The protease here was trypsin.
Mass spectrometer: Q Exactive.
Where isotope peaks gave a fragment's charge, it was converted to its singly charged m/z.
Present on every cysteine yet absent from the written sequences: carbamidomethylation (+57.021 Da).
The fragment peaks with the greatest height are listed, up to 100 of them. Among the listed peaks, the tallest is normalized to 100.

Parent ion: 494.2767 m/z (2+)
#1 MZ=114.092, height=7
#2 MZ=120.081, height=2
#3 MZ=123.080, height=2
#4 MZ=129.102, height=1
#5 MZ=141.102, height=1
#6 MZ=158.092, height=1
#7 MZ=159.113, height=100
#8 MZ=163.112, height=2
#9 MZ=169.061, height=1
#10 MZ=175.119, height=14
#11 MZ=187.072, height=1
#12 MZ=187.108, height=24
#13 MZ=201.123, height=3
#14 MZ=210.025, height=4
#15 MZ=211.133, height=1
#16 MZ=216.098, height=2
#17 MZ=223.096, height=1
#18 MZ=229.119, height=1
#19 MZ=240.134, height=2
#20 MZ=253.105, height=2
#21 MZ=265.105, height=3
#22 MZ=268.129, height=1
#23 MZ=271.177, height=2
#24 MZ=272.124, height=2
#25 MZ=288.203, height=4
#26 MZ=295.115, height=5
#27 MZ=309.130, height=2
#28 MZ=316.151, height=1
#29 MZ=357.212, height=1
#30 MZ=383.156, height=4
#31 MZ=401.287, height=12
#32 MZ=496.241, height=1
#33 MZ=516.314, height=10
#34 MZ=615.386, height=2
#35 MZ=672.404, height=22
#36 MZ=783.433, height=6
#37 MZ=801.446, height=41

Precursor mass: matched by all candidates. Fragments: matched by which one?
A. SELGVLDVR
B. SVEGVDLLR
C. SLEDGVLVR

(B)
Match counts for b and y ions: 1 for A, 9 for B and 2 for C.

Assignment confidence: very strong
Matched peaks: [(158.092, "y1-NH3"), (159.113, "a2"), (169.061, "internal EG-H2O"), (175.119, "y1"), (187.072, "internal EG"), (187.108, "b2"), (201.123, "internal VE-CO"), (229.119, "internal VE"), (271.177, "y2-NH3"), (272.124, "internal GVD"), (288.203, "y2"), (316.151, "b3"), (401.287, "y3"), (516.314, "y4"), (615.386, "y5"), (672.404, "y6"), (783.433, "y7-H2O"), (801.446, "y7")]